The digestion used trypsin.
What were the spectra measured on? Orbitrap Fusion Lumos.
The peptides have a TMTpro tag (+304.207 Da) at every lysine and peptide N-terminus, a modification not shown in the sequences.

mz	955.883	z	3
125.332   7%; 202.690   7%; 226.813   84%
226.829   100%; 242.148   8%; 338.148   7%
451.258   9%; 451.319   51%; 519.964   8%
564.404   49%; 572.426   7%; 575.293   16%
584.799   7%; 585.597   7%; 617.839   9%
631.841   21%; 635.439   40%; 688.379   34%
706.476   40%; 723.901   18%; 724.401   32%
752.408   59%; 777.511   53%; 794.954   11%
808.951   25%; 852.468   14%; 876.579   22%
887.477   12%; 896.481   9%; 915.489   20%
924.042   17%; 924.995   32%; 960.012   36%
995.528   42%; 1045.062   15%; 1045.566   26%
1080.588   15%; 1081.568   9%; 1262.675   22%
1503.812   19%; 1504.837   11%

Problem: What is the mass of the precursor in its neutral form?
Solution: 2864.627 Da = 3 × (m/z − 1.00728).

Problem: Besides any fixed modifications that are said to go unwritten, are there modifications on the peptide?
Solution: No modifications to list.

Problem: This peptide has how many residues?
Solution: Length: 23 residues.

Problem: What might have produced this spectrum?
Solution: RLMEEEGILAGISSGAAVAAALK (prob. 99%)

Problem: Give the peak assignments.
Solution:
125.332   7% ?; 202.690   7% ?; 226.813   84% ?
226.829   100% ?; 242.148   8% internal-LAG; 338.148   7% ?
451.258   9% ?; 451.319   51% y1; 519.964   8% ?
564.404   49% y2; 572.426   7% ?; 575.293   16% b7++
584.799   7% ?; 585.597   7% ?; 617.839   9% ?
631.841   21% b8++; 635.439   40% y3; 688.379   34% b9++
706.476   40% y4; 723.901   18% b10++; 724.401   32% ?
752.408   59% b11++; 777.511   53% y5; 794.954   11% ?
808.951   25% b12++; 852.468   14% b13++; 876.579   22% y6
887.477   12% b14-NH3++; 896.481   9% ?; 915.489   20% b15-H2O++
924.042   17% ?; 924.995   32% ?; 960.012   36% b16++
995.528   42% b17++; 1045.062   15% b18++; 1045.566   26% b18++ isotope
1080.588   15% b19++; 1081.568   9% ?; 1262.675   22% b8
1503.812   19% b11; 1504.837   11% ?